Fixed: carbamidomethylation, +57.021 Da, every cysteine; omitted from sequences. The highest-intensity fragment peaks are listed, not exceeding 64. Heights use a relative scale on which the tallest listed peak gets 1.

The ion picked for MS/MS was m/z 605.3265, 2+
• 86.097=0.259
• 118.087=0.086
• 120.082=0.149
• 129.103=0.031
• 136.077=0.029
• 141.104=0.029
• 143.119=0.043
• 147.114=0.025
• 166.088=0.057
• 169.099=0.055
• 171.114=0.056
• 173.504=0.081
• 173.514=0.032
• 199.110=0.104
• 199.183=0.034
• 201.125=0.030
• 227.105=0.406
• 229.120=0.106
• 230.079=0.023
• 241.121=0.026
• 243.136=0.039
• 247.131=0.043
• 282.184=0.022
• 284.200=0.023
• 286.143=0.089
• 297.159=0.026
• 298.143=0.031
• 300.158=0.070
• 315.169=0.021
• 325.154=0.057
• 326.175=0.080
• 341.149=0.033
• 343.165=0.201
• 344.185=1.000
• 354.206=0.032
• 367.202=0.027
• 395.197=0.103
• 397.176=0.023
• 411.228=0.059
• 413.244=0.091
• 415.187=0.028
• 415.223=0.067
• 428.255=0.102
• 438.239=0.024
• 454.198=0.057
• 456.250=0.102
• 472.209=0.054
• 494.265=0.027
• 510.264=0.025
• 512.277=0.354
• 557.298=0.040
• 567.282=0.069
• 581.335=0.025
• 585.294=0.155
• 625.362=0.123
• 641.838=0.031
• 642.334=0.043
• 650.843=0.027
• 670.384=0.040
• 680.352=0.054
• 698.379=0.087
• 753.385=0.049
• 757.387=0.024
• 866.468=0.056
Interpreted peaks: y1 (118.087), y2 (247.131), y3 (344.185), y4 (415.223), y5 (512.277), y6 (625.362), b3 (286.143), b4 (343.165), b5 (456.250), b6 (585.294), b7 (698.379), b9 (866.468), y2-H2O (229.120), y3-H2O (326.175), y5-H2O (494.265), b4-H2O (325.154), b5-H2O (438.239), b6-H2O (567.282), a4 (315.169), a5 (428.255), a6 (557.298), a7 (670.384), internal-PA-CO (141.104), internal-LG-CO (143.119), internal-PA (169.099), internal-LG (171.114), internal-PE-CO (199.110), internal-PE (227.105), internal-IE (243.136), internal-IPA (282.184), internal-LGI (284.200), internal-APE (298.143), internal-GIE (300.158), internal-PAPE (395.197), internal-EIPA (411.228), internal-LGIE (413.244), imm(L/I) (86.097)
Suggested sequence: GDLGIEIPAPEV (very high)
Molecular formula: C54H88N12O19 | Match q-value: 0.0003 | Protein: Pyruvate kinase 1 (CDC19, P00549)

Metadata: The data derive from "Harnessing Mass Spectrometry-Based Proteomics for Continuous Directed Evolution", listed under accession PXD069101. Derived from Saccharomyces cerevisiae. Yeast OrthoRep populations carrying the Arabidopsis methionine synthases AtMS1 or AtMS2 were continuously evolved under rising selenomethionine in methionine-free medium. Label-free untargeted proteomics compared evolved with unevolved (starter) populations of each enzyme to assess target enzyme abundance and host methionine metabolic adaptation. Experimental condition: method: nano C18 LC, Orbitrap Fusion DDA, label-free. Proteolytic enzyme: trypsin. Dissociation method: HCD.